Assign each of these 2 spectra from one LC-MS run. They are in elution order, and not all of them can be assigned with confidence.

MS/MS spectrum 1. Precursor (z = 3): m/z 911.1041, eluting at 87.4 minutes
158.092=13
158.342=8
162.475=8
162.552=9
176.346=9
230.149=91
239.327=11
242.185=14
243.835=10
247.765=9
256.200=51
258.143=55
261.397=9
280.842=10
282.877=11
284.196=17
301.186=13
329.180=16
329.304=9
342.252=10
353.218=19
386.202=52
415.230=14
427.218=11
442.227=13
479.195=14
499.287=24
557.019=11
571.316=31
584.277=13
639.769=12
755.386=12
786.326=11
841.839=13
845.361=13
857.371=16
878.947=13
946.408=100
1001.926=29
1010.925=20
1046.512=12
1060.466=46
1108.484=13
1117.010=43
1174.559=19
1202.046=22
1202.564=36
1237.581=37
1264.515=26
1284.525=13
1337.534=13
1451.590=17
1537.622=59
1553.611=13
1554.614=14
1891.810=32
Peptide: [Carbamidomethyl]-TVAGIIVEPIQSEGGDNHASDDFFR (confidence 0.30)
Neutral mass: 2730.290 Da
Fragment annotation:
ion	m/z
y1-17	158.092
a2	230.149
b2	258.143
internal GII	284.196
a3	301.186
b3	329.180
b4	386.202
b5	499.287
y4	584.277
y6	786.326
y7	857.371
y17^2	946.408
y18-18^2	1001.926
y18^2	1010.925
y19^2	1060.466
y9	1108.484
y20^2	1117.010
y22^2	1202.046
y23^2	1237.581
y12	1337.534
y14	1553.611
y14 M+1	1554.614
y17	1891.810

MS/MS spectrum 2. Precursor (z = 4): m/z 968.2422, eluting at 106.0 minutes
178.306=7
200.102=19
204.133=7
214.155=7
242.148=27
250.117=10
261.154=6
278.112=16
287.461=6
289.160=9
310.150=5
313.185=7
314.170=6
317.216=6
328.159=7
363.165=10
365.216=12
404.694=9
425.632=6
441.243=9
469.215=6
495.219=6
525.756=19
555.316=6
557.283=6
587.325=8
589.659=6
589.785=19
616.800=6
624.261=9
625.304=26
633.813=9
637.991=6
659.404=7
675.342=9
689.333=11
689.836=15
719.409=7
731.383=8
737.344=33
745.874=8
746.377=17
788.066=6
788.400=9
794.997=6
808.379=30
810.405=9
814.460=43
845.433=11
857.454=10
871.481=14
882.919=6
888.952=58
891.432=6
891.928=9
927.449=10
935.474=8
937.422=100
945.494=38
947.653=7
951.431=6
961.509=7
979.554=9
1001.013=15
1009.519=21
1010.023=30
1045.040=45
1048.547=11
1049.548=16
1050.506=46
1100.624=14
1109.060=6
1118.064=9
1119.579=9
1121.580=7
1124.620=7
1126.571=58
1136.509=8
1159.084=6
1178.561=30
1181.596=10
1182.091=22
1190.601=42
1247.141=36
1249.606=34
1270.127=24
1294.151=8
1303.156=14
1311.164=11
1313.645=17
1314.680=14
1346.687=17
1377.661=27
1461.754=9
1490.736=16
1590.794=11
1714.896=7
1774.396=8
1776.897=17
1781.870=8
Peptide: none found
Neutral mass: 3868.940 Da

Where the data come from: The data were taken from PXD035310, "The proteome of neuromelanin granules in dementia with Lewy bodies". The sample comes from Homo sapiens. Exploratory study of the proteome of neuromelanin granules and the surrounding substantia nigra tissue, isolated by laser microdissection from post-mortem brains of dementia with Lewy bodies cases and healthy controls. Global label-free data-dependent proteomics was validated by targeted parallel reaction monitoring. The digesting enzyme was trypsin. Fragmentation: HCD; instrument: Orbitrap Fusion Lumos.